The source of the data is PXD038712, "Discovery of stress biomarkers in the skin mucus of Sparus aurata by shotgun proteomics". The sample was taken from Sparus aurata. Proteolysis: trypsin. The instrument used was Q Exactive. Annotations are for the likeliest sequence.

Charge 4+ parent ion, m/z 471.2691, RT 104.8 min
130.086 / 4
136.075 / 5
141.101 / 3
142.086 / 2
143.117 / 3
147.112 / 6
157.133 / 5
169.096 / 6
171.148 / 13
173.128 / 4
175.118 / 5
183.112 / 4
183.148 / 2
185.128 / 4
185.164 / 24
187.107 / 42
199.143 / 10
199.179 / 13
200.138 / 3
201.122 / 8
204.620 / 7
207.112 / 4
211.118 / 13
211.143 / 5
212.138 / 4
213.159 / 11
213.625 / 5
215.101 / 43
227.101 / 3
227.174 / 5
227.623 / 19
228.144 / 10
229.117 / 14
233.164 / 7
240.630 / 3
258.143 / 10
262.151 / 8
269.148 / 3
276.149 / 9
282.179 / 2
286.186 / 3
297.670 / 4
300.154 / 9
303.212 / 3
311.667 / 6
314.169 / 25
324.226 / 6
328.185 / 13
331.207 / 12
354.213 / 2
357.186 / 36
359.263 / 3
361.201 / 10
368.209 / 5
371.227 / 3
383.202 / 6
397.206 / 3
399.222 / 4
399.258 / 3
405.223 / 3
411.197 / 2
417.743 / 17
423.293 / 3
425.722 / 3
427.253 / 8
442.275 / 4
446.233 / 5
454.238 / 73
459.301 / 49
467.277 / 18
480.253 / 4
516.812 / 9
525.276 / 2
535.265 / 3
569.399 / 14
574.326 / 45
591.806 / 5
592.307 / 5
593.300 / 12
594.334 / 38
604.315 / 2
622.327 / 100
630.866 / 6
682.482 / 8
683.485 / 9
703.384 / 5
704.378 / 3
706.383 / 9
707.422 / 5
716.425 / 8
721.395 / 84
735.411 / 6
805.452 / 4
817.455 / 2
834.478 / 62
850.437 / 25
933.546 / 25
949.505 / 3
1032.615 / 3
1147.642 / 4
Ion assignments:
y1-NH3: 130.086
internal-PA-CO: 141.101
y1: 147.112
internal-AL-CO: 157.133
internal-PA: 169.096
internal-VV-CO: 171.148
internal-AL: 185.128
internal-VI-CO: 185.164
internal-DV-CO: 187.107
internal-VV: 199.143
internal-LD-CO: 201.122
b2-NH3: 211.118
internal-VI: 213.159
internal-DV: 215.101
internal-EP: 227.101
b4²⁺: 227.623
b2: 228.144
internal-LD: 229.117
b5²⁺: 276.149
internal-PAL: 282.179
y2-NH3: 286.186
internal-ALD: 300.154
y2: 303.212
b6²⁺: 311.667
internal-DVV: 314.169
internal-LDV: 328.185
b3: 357.186
y6²⁺: 361.201
b7²⁺: 368.209
internal-REP: 383.202
internal-PALD: 397.206
internal-ALDV: 399.222
y7²⁺: 417.743
b8²⁺: 425.722
internal-LDVV: 427.253
y4-NH3: 442.275
b4: 454.238
y4: 459.301
y8²⁺: 467.277
internal-REPP: 480.253
y9²⁺: 516.812
y5: 574.326
a6: 594.334
b6-H2O: 604.315
b6: 622.327
y11²⁺: 630.866
y6-H2O: 703.384
y6: 721.395
b7: 735.411
y7-NH3: 817.455
y7: 834.478
b8: 850.437
y8: 933.546
b9: 949.505
y9: 1032.615
y10: 1147.642
Peptide matches:
#1 AREPPALDVVIFDGVRK, 0.99
Elemental formula: C85H140N24O24
Explained intensity: 80%
Cleavages seen: 14 of 16
Protein match: Desmoplakin b (LOC115591463, A0A671W225)
Protein's organism: Sparus aurata
Neutral mass: 1881.047 Da